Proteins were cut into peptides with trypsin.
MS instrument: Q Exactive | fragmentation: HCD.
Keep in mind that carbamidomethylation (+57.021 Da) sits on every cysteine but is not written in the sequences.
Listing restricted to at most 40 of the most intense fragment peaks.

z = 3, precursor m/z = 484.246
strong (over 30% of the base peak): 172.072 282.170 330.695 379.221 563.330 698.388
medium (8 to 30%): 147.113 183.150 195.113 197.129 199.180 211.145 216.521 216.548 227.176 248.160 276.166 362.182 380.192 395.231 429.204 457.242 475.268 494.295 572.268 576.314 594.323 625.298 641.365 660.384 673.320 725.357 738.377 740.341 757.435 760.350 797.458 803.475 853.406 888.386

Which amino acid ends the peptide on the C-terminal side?
Lysine, K.

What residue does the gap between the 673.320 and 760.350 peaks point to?
The difference is 87.030, which corresponds to serine (S), residue mass 87.032.

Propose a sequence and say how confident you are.
EIHLTPSTDFYK 99%

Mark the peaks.
576.314  b5-H2O
673.320  y5
760.350  y6
362.182  b3-H2O
147.113  y1
457.242  y3
475.268  b4-H2O
572.268  y4
594.323  b5
429.204  y7^2+
380.192  b3
Another precursor seems to contribute: GNVGFVFTK/2 at m/z 484.76, with b2 172.072, y2 248.160, y3 395.231, y4 494.295, y5 641.365, y6 698.388, y7 797.458